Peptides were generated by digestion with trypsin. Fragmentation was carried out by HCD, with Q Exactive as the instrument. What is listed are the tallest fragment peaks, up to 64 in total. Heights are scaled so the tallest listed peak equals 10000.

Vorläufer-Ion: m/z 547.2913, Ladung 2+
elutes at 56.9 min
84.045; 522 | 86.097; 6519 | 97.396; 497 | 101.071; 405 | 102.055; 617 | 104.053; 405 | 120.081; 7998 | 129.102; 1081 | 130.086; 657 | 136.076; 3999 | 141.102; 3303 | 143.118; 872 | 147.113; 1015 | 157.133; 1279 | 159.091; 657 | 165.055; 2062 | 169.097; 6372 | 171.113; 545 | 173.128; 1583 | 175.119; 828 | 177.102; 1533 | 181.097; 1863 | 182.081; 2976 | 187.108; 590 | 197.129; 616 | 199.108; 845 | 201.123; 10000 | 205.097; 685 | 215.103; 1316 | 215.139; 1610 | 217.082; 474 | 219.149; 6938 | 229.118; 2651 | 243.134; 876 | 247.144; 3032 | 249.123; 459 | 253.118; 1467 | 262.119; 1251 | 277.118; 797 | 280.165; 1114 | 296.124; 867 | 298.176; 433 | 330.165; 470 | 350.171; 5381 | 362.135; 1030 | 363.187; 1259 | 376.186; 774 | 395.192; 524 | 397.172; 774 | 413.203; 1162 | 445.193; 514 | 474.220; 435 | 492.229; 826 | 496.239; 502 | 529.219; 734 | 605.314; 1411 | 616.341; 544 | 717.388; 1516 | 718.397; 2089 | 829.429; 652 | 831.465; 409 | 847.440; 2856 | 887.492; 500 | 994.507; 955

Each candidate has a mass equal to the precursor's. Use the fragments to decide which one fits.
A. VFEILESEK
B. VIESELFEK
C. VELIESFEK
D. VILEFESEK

Option A: VFEILESEK. Matched fragment ions of the b and y series: 9 for A, 2 for B, 3 for C and 4 for D.

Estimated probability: 99%
Identified fragments: {"imm E-H2O": 84.05, "imm L/I": 86.10, "imm E": 102.06, "imm F": 120.08, "y(1)-H2O": 129.10, "y(1)-NH3": 130.09, "y(1)": 147.11, "a(2)": 219.15, "b(2)": 247.14, "internal LES": 330.17, "y(3)": 363.19, "b(3)": 376.19, "y(4)-H2O": 474.22, "y(4)": 492.23, "y(5)": 605.31, "y(6)": 718.40, "y(7)-H2O": 829.43, "y(7)": 847.44, "y(8)": 994.51}